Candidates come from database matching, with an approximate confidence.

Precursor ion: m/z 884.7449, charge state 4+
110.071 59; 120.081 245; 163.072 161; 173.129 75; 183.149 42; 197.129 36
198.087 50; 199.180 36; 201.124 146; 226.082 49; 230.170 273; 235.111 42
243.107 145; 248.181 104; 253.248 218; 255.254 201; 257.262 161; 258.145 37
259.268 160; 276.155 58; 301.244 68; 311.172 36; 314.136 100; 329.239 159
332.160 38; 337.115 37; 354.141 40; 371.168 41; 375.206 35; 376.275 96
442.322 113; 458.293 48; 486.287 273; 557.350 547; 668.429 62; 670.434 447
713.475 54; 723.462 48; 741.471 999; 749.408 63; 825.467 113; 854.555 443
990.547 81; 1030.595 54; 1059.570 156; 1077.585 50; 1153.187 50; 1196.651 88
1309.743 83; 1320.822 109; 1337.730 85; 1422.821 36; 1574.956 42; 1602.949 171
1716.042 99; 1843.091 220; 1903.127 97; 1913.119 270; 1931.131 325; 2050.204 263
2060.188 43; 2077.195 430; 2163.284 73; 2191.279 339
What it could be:
* [+229.1629]-VLDLAIPVNRPGQIQSFLLSGNQNQQSILSG 45%
* [+229.1629]-VLDLAIPVNRPGQLQSFLLSGNQNQQSILSG 45%
Assignments, taking the likeliest candidate:
  120.08 F immonium
  163.07 y2
  173.13 int LS-28
  197.13 int PV
  201.12 int LS
  230.17 whole tag
  243.11 int NQ
  258.15 y3-18
  276.16 y3
  301.24 a1
  311.17 int PVN
  329.24 b1
  371.17 int QNQ
  442.32 b2
  557.35 b3
  670.43 b4
  713.48 a5
  723.46 b5-18
  741.47 b5
  854.56 b6
  1030.60 b17-18^2
  1320.82 b10
  1574.96 a13
  1602.95 b13
  1716.04 b14
  1903.13 a16
  1913.12 b16-18
  1931.13 b16
  2060.19 b17-18
  2163.28 a18
  2191.28 b18

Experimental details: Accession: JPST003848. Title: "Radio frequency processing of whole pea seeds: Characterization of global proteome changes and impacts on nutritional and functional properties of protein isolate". Source organism: Lathyrus oleraceus subsp. oleraceus. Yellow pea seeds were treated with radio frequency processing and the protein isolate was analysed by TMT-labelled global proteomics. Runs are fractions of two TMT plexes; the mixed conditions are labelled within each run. Digest: trypsin. The experiment used Q Exactive as its mass spectrometer.